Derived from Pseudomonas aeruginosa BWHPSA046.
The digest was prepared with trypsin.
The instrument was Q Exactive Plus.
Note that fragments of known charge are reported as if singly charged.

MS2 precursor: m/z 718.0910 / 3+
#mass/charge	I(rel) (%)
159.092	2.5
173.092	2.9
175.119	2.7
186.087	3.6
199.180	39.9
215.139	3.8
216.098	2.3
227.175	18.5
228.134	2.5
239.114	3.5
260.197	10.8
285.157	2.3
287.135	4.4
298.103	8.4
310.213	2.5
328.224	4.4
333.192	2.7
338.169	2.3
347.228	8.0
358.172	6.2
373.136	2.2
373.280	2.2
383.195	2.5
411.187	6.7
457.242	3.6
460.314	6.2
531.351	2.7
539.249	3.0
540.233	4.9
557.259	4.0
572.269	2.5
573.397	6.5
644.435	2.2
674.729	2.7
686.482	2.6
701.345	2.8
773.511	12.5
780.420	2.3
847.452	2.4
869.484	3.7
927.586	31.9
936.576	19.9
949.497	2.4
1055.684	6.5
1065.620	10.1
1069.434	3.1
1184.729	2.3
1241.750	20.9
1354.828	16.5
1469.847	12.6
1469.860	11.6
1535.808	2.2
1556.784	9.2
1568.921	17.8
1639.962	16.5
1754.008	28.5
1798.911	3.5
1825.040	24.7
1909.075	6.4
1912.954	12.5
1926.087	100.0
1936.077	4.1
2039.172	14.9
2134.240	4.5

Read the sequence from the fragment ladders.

Taking the precursor at m/z 718.0910 with its charge of 3+, we get a neutral mass of 2151.251 Da.

y series, C-terminal end first, starting from the mass of water plus a proton (19.018):
y2 260.197: +241.179 = perhaps K + L/I (order unknown)
y3 373.280: +113.083 = L/I
y5 531.351: +158.071 = perhaps A + S, or G + T (order unknown)
y6 644.435: +113.084 = L/I
y 927.586: +283.151 = perhaps P + W (order unknown)
y 1055.684: +128.098 = K
y 1184.729: +129.045 = E
y 1241.750: +57.021 = G
y 1354.828: +113.078 = L/I
y 1469.860: +115.032 = D
y 1568.921: +99.061 = V
y 1639.962: +71.041 = A
y 1754.008: +114.046 = N
y 1825.040: +71.032 = A
y 1926.087: +101.047 = T
y 2039.172: +113.085 = L/I
From the final y ion to the whole peptide (MH+): 113.09 = L/I

b series read N-terminus first; origin at a proton (1.007):
b2 227.175: +226.168 = a gap consistent with L/I + L/I
b3 328.224: +101.049 = T

Sequence with mass gaps: LLTANAVDLGEK<gap 283.151>L<gap 158.071>L<gap 241.179>. I and L are not distinguished.

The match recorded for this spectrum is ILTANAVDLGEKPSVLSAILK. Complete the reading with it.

PSV weighs 283.153, for the gap of 283.151.
SA weighs 158.069, for the gap of 158.071.
LK weighs 241.179, for the gap of 241.179.
Peptide mass: 2151.251 Da (calculated).

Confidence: high, 98%
Fragment assignments: 173.092 (internal TA), 186.087 (internal AN), 199.180 (a2), 215.139 (internal LT), 227.175 (b2), 260.197 (y2), 285.157 (internal NAV), 287.135 (internal TAN), 310.213 (b3-H2O), 328.224 (b3), 358.172 (internal TANA), 373.280 (y3), 531.351 (y5), 644.435 (y6), 780.420 (b8-H2O), 927.586 (y9), 1055.684 (y10), 1184.729 (y11), 1241.750 (y12), 1354.828 (y13), 1469.860 (y14), 1568.921 (y15), 1639.962 (y16), 1754.008 (y17), 1825.040 (y18), 1909.075 (y19-NH3), 1926.087 (y19), 2039.172 (y20)